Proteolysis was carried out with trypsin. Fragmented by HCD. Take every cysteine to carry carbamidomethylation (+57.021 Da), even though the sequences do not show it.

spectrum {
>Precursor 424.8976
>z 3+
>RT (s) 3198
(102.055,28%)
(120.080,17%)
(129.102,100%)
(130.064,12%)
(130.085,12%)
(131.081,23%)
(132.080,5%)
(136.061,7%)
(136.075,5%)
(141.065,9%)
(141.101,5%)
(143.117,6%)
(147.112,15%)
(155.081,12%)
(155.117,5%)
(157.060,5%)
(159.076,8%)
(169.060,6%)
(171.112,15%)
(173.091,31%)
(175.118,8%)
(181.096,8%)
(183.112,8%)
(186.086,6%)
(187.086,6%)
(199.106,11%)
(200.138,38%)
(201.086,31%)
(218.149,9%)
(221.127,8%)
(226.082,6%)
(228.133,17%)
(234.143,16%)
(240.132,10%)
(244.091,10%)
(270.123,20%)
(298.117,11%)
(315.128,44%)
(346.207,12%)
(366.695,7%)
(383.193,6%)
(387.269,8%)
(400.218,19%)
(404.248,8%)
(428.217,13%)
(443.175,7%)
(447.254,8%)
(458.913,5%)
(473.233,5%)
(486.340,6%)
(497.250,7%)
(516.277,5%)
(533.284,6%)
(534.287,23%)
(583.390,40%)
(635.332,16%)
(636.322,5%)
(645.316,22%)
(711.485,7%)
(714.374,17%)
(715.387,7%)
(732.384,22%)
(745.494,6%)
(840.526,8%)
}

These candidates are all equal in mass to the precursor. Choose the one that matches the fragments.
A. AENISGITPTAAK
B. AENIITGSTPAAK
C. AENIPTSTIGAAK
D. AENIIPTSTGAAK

Answer: D
The number of matched b and y ions is 5 for A, 7 for B, 6 for C and 11 for D.

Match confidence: 99%
Labelled peaks: 102.06 immonium E, 129.10 y1-H2O, 130.09 y1-NH3, 147.11 y1, 173.09 a2, 200.14 y2-H2O, 201.09 b2, 218.15 y2, 315.13 b3, 346.21 y4, 366.70 y8(2+), 400.22 a4, 428.22 b4, 447.25 y5, 516.28 y6-H2O, 534.29 y6, 635.33 y7, 714.37 y8-H2O, 732.38 y8